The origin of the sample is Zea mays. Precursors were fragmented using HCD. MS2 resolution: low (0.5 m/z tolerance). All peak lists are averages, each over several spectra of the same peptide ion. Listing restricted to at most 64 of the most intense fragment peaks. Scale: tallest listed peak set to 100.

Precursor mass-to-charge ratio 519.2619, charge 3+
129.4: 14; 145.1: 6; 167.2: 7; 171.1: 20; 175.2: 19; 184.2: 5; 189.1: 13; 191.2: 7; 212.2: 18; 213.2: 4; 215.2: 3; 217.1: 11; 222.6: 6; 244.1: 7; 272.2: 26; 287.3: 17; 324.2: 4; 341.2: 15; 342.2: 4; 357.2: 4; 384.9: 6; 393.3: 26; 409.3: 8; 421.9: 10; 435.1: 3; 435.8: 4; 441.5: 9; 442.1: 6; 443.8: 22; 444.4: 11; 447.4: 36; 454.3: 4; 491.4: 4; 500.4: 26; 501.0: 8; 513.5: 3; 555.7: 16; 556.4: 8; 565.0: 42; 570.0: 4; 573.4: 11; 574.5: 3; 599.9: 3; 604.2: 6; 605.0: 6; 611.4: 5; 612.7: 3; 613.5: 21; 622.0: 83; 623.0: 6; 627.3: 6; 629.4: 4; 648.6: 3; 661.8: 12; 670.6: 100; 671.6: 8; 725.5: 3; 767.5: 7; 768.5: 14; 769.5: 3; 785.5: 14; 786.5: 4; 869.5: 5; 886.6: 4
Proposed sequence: TDPNELTPDEIRR (0.99)
Formula: C64H106N20O25
Calculated monoisotopic mass: 1554.7638 Da
Intensity explained: 62%
Peak identities: 175.2 -> y1 | 189.1 -> a2 | 217.1 -> b2 | 287.3 -> y4²⁺ | 393.3 -> y6²⁺ | 443.8 -> y7²⁺ | 444.4 -> y3 | 447.4 -> y11³⁺ | 500.4 -> y8²⁺ | 565.0 -> y9²⁺ | 573.4 -> y4 | 574.5 -> y4 isotope | 613.5 -> b11²⁺ | 622.0 -> y10²⁺ | 670.6 -> y11²⁺ | 767.5 -> y6-H2O | 768.5 -> y6-NH3 | 769.5 -> y6-NH3 isotope | 785.5 -> y6 | 786.5 -> y6 isotope | 869.5 -> y7-NH3 | 886.6 -> y7